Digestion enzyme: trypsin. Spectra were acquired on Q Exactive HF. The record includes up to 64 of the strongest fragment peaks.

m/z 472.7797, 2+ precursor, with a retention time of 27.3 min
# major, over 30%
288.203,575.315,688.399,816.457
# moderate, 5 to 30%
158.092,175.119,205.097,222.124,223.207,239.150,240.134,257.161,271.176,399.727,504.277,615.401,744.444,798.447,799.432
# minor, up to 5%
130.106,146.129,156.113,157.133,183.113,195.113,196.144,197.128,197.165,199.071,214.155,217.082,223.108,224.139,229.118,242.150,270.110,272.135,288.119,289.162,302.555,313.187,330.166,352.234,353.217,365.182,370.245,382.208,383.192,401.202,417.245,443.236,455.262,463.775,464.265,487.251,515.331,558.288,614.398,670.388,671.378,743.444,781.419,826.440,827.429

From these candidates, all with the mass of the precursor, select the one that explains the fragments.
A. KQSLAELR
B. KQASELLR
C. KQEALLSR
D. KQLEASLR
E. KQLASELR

E (KQLASELR). Match counts for b and y ions: 6 for A, 5 for B, 4 for C, 7 for D and 9 for E.

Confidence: confident
Assignments: y1 at 175.119, y2 at 288.203, y3 at 417.245, y4 at 504.277, y5 at 575.315, y6 at 688.399, y7 at 816.457, b2 at 257.161, b3 at 370.245, y1-NH3 at 158.092, y2-NH3 at 271.176, y4-NH3 at 487.251, y5-NH3 at 558.288, y6-H2O at 670.388, y6-NH3 at 671.378, y7-H2O at 798.447, y7-NH3 at 799.432, y7-H2O 2+ at 399.727, b2-H2O at 239.150, b2-NH3 at 240.134, b3-H2O at 352.234, b3-NH3 at 353.217, precursor-H2O 2+ at 463.775, precursor-NH3 2+ at 464.265, int. SE-H2O at 199.071, int. QL-CO at 214.155, int. SE at 217.082, int. QL at 242.150, int. ASE-H2O at 270.110, int. ASE at 288.119, int. QLA at 313.187, int. SEL at 330.166, int. LASE at 401.202